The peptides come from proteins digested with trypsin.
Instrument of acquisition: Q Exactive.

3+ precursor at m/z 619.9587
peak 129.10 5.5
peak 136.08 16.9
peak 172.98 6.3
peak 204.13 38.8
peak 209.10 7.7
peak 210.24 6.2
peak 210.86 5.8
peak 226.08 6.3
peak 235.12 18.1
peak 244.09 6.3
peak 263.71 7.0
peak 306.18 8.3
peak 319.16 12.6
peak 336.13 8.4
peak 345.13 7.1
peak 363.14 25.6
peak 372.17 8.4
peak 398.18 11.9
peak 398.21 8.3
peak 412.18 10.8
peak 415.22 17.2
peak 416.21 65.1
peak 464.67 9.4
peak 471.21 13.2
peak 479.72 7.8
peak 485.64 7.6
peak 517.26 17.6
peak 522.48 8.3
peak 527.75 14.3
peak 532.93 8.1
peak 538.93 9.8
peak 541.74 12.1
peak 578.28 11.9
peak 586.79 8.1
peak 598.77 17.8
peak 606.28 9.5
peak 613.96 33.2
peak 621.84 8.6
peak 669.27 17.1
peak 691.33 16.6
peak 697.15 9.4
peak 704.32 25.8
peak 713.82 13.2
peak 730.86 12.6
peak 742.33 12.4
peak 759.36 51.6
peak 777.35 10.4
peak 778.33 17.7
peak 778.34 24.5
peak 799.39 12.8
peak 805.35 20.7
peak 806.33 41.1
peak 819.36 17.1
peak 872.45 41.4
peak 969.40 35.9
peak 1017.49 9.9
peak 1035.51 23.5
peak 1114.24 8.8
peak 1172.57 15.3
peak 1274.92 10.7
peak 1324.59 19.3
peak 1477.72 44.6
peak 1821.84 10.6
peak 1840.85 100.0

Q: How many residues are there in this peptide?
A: Number of residues: 16.

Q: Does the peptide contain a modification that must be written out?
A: No, none.

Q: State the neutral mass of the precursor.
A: 1856.854 Da, which is the difference m/z − 1.00728 multiplied by 3.

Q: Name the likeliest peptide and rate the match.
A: QDHPHAHYINQTPDGK (0.99)

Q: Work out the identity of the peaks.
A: 129.10 -> y1-H2O; 136.08 -> immonium Y; 204.13 -> y2; 209.10 -> internal-HA; 226.08 -> b2-H2O; 235.12 -> internal-HP; 244.09 -> b2; 319.16 -> y3; 363.14 -> b3-H2O; 398.21 -> y4-H2O; 412.18 -> b7^2; 416.21 -> y4; 517.26 -> y5; 538.93 -> y14^3; 541.74 -> b9-NH3^2; 586.79 -> y10^2; 598.77 -> b10-NH3^2; 606.28 -> internal-PHAHY; 613.96 -> precursor-H2O^3; 669.27 -> b6-NH3; 742.33 -> y7-NH3; 759.36 -> y7; 805.35 -> b7-H2O; 806.33 -> b7-NH3; 819.36 -> b14-NH3^2; 872.45 -> y8; 969.40 -> b8-NH3; 1035.51 -> y9; 1172.57 -> y10; 1324.59 -> b11-NH3; 1477.72 -> y13